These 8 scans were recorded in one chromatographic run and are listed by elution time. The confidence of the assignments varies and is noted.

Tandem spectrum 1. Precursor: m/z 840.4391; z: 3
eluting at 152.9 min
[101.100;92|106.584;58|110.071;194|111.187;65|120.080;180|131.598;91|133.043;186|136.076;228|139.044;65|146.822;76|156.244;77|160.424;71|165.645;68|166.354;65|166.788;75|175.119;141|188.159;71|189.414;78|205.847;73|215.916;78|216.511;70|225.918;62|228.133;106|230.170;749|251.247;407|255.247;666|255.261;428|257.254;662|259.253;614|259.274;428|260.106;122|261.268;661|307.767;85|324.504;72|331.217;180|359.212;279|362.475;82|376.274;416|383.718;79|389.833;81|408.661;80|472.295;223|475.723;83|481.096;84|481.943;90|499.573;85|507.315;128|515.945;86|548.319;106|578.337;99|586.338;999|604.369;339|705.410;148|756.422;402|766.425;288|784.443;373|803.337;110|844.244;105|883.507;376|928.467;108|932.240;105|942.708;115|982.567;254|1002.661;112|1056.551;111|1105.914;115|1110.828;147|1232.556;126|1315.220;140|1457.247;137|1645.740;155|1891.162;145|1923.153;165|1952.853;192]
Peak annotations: [(133.043, "imm C(cam)"), (230.170, "cleaved tag"), (331.217, "a1+"), (359.212, "b1+"), (376.274, "y1+"), (472.295, "b2+"), (507.315, "y2+"), (586.338, "b3+"), (604.369, "y3+"), (705.410, "y4+"), (766.425, "b5-H2O+"), (784.443, "b5+"), (883.507, "b6+"), (982.567, "b7+")]
Assignment: [TMT6plex]-ELNPTVVC[Carbamidomethyl]DNLGLC[Carbamidomethyl]TPMK[TMT6plex]
Confidence: 0.99
Protein match: Saposin (MGAL_10B011361, A0A8B6D0W8) | Taxon: Mytilus galloprovincialis

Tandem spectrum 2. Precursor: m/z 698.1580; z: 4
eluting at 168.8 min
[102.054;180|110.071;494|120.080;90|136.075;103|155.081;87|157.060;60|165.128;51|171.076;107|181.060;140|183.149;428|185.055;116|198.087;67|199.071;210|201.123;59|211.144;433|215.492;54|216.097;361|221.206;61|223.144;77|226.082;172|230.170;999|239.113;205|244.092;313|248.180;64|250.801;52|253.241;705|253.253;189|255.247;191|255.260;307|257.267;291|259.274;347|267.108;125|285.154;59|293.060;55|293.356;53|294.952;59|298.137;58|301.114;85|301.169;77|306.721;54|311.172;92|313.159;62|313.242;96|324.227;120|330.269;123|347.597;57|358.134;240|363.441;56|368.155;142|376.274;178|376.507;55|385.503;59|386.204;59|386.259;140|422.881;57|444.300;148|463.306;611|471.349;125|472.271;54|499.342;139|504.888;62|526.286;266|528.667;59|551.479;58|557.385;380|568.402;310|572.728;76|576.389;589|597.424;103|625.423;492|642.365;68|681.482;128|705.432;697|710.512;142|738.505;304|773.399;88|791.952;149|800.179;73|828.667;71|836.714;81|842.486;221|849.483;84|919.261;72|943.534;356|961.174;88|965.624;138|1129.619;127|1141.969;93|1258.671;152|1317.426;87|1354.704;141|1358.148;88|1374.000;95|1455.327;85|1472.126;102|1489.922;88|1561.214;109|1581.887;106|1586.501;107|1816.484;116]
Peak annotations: [(102.054, "imm E"), (110.071, "imm H"), (216.097, "a2+"), (226.082, "b2-H2O+"), (230.170, "cleaved tag"), (244.092, "b2+"), (285.154, "internal GGLG"), (301.114, "b3+"), (324.227, "internal IPL"), (358.134, "b4+"), (368.155, "internal THE"), (376.274, "y1+"), (463.306, "y2+"), (472.271, "y6++"), (526.286, "internal PLLSD"), (568.402, "internal PIK[TMT6plex]"), (576.389, "y3+"), (625.423, "internal GPIK[TMT6plex]"), (681.482, "internal PIK[TMT6plex]I"), (705.432, "y4+"), (842.486, "y5+"), (943.534, "y6+"), (1258.671, "y9+"), (1581.887, "y12+")]
Assignment: NEGGLGPIK[TMT6plex]IPLLSDITHEISK[TMT6plex]
Confidence: 0.99
Protein match: Thioredoxin peroxidase (MGAL_10B074677, A0A8B6GQK5) | Taxon: Mytilus galloprovincialis

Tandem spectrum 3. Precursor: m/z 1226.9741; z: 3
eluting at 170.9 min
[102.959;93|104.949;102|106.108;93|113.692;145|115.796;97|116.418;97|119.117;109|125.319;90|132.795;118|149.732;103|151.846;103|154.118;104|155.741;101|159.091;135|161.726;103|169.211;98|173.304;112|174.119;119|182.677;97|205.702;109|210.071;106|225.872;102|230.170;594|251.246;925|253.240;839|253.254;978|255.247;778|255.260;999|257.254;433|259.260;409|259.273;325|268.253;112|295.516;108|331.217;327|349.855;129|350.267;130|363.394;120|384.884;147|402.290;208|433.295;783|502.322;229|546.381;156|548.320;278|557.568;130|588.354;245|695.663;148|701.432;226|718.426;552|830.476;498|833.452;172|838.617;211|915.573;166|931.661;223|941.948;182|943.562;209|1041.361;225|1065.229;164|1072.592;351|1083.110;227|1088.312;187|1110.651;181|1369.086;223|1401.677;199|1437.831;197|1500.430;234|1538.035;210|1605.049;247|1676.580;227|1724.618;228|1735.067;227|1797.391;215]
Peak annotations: [(159.091, "imm W"), (230.170, "cleaved tag"), (331.217, "b1+"), (402.290, "a2+"), (433.295, "y2+"), (548.320, "y3+"), (588.354, "b4+"), (701.432, "b5+"), (718.426, "y5+"), (830.476, "b6+"), (915.573, "a7+"), (943.562, "b7+"), (1072.592, "b8+")]
Assignment: [TMT6plex]-TVASLEIEPTFRPIQMTSEWNSVNGLN[Deamidated]GK[TMT6plex] as its M+1 isotope
Confidence: 0.65

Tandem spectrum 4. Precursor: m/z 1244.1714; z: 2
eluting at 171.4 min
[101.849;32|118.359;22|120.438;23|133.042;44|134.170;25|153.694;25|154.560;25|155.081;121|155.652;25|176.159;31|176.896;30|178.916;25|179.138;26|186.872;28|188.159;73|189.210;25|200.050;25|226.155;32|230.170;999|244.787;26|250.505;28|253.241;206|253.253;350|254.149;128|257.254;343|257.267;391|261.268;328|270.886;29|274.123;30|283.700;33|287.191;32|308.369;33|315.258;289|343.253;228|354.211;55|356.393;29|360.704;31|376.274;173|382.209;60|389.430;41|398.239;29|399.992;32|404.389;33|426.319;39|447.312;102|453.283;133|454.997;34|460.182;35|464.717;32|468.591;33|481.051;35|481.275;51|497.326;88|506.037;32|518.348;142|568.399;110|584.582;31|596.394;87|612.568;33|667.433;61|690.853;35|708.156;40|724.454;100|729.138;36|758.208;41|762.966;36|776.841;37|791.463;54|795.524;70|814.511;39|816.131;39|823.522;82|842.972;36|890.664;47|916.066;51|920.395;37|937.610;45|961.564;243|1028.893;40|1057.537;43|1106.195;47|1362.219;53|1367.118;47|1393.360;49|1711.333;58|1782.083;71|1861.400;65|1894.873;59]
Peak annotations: [(133.042, "imm C(cam)"), (230.170, "cleaved tag"), (254.149, "internal PGV"), (315.258, "a1+"), (343.253, "b1+"), (376.274, "y1+"), (382.209, "internal PGVAG"), (447.312, "y2+"), (460.182, "internal LC[Carbamidomethyl]AD"), (481.275, "internal PGVAGV"), (497.326, "b3+"), (518.348, "y3+"), (568.399, "a4+"), (596.394, "b4+"), (667.433, "b5+"), (724.454, "b6+"), (791.463, "y5+"), (795.524, "a7+"), (823.522, "b7+"), (961.564, "y7+")]
Assignment: [TMT6plex]-LPGVAGVLC[Carbamidomethyl]ADEN[Deamidated]GLC[Carbamidomethyl]LAAK[TMT6plex]
Confidence: 0.90
Protein match: Late endosomal/lysosomal adaptor and MAPK and MTOR activator 5 (MGAL_10B063120, A0A8B6C688) | Taxon: Mytilus galloprovincialis

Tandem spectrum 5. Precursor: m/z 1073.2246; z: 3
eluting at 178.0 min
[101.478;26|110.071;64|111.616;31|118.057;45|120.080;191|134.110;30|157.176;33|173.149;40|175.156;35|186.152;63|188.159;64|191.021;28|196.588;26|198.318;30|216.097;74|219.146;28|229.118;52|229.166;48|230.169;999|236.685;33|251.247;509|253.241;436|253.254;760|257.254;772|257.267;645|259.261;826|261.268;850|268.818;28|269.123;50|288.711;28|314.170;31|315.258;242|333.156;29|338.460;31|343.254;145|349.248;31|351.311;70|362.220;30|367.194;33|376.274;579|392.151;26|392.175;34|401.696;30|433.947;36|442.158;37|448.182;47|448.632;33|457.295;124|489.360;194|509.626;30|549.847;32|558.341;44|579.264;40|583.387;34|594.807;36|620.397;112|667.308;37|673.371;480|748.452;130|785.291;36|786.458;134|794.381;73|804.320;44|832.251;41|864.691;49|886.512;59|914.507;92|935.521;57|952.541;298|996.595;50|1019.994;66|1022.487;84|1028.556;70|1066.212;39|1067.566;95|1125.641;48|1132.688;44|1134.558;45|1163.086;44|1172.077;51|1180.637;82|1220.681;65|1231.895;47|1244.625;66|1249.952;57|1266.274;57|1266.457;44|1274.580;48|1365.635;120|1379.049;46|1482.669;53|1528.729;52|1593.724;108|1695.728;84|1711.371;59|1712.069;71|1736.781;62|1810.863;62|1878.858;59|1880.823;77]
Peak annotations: [(120.080, "imm F"), (230.169, "cleaved tag"), (315.258, "a1+"), (333.156, "internal GFQ"), (343.254, "b1+"), (376.274, "y1+"), (448.182, "internal N[Deamidated]GFQ"), (457.295, "b2+"), (489.360, "y2+"), (558.341, "b3+"), (620.397, "y3+"), (673.371, "b4+"), (748.452, "y4+"), (786.458, "b5+"), (886.512, "a6+"), (914.507, "b6+"), (935.521, "y6-NH3+"), (952.541, "y6+"), (1028.556, "b7+"), (1067.566, "y7+"), (1180.637, "y8+"), (1244.625, "b9+")]
Assignment: [TMT6plex]-INTDIQNTDREFFVDLN[Deamidated]GFQMIK[TMT6plex]
Confidence: 0.90

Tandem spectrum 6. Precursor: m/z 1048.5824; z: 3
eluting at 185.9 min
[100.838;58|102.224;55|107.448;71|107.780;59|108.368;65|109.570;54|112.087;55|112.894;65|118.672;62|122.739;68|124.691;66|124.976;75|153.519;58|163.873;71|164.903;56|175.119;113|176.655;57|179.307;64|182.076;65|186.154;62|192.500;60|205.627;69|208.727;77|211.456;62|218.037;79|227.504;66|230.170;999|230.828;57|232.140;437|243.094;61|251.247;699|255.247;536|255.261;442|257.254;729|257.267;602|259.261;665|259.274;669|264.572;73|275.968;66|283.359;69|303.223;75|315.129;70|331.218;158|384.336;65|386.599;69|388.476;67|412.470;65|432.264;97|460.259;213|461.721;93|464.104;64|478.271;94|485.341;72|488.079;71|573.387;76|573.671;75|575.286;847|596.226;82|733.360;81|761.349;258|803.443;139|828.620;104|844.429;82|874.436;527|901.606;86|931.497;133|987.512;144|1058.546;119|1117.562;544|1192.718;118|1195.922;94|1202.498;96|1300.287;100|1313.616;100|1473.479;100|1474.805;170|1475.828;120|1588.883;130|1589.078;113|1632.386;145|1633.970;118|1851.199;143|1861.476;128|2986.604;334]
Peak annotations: [(112.087, "imm R-NH3"), (175.119, "y1+"), (230.170, "cleaved tag"), (232.140, "y2+"), (303.223, "a1+"), (315.129, "internal GEQ"), (331.218, "b1+"), (432.264, "a2+"), (460.259, "b2+"), (575.286, "b3+"), (761.349, "b5+"), (803.443, "y7+"), (874.436, "b6+"), (931.497, "y8+"), (987.512, "b7+"), (1058.546, "b8+"), (1117.562, "y10+"), (1474.805, "y11+")]
Assignment: [TMT6plex]-TEN[Deamidated]GELIATGNLLLK[TMT6plex]GEQMVVIEGR
Confidence: 0.99

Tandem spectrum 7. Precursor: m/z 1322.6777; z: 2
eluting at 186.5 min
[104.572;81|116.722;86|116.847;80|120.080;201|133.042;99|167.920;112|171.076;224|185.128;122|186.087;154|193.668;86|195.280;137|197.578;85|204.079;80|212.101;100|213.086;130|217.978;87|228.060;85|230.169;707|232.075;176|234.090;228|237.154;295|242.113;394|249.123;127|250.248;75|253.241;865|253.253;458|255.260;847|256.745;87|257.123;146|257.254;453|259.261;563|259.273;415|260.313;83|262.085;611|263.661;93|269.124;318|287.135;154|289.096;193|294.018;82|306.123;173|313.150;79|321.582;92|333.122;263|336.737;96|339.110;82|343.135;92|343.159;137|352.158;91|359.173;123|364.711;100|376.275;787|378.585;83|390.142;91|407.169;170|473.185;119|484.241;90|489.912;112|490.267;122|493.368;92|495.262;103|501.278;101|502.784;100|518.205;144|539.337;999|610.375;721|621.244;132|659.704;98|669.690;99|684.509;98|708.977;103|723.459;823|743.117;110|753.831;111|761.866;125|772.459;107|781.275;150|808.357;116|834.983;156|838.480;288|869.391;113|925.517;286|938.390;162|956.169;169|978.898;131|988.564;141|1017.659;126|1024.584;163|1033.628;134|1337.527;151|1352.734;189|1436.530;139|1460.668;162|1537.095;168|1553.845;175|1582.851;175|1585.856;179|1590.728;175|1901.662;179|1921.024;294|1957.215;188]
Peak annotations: [(120.080, "imm F"), (133.042, "imm C(cam)"), (230.169, "cleaved tag"), (234.090, "a2+"), (257.123, "internal AGQ"), (262.085, "b2+"), (269.124, "internal GQT-H2O"), (287.135, "internal GQT"), (289.096, "internal C[Carbamidomethyl]AG"), (333.122, "b3+"), (343.159, "internal AGVD"), (376.275, "y1+"), (390.142, "b4+"), (490.267, "internal QTFL"), (518.205, "b5+"), (539.337, "y2+"), (610.375, "y3+"), (723.459, "y4+"), (838.480, "y5+"), (925.517, "y6+"), (1024.584, "y7+")]
Assignment: TC[Carbamidomethyl]AGQTFLAGVDALTNVSDLAYK[TMT6plex]
Confidence: 0.99
Protein match: Uncharacterized protein (MGAL_10B086024, A0A8B6DCX7) | Taxon: Mytilus galloprovincialis

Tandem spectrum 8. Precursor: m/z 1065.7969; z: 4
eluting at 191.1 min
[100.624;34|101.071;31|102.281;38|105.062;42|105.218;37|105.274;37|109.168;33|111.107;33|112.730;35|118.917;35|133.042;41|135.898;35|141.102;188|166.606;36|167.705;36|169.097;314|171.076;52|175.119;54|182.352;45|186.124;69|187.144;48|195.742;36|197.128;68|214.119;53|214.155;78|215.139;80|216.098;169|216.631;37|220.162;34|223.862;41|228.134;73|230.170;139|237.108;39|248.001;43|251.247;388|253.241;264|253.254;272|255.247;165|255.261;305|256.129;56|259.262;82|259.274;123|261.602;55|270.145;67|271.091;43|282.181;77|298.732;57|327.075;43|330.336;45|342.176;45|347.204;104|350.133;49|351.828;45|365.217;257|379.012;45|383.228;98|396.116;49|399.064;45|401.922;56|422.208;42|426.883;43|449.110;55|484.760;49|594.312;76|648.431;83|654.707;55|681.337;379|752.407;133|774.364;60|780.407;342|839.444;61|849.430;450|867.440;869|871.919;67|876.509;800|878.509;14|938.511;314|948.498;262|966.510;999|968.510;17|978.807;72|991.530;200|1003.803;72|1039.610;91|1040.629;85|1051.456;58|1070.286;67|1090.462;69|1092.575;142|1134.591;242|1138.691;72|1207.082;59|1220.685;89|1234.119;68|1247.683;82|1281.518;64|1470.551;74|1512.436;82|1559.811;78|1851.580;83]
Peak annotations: [(101.071, "imm Q"), (133.042, "imm C(cam)"), (141.102, "internal PA-CO"), (169.097, "internal PA"), (175.119, "y1+"), (186.124, "internal NV-CO"), (187.144, "internal LT-CO"), (197.128, "internal VP"), (214.119, "internal NV"), (215.139, "internal LT"), (216.098, "internal TN"), (228.134, "internal VQ"), (230.170, "cleaved tag"), (282.181, "internal PAL"), (342.176, "internal NVQ"), (347.204, "y3+"), (350.133, "internal GEY"), (383.228, "internal VSVP"), (594.312, "b4+"), (681.337, "b5+"), (780.407, "b6+"), (839.444, "a7+"), (849.430, "b7-H2O+"), (867.440, "b7+"), (876.509, "y6+"), (938.511, "a8+"), (948.498, "b8-H2O+"), (966.510, "b8+"), (991.530, "y7+"), (1092.575, "y8+"), (1134.591, "b10+"), (1247.683, "b11+")]
Assignment: [TMT6plex]-YSGGSVSVPALTITNVQLSDVGEYVC[Carbamidomethyl]EITN[Deamidated]GK[TMT6plex]DTAR
Confidence: 0.90
Protein match: Obscurin-RhoGEF (MGAL_10B050380, A0A8B6D3Z8) | Taxon: Mytilus galloprovincialis

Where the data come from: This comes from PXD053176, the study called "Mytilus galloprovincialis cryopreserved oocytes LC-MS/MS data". Sample source (organism): Mytilus galloprovincialis. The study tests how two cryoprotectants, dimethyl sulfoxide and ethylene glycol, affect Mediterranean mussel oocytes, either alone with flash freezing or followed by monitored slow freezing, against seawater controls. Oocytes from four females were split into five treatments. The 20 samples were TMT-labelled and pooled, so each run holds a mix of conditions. Sample details: material: oocytes; multiplexed conditions: seawater control, DMSO 1.5 M, ethylene glycol 1.5 M, each cryoprotectant with flash freezing or monitored slow freezing; fraction: 5. Enzymatic digestion was performed using trypsin. Source instrument: LTQ Orbitrap Elite.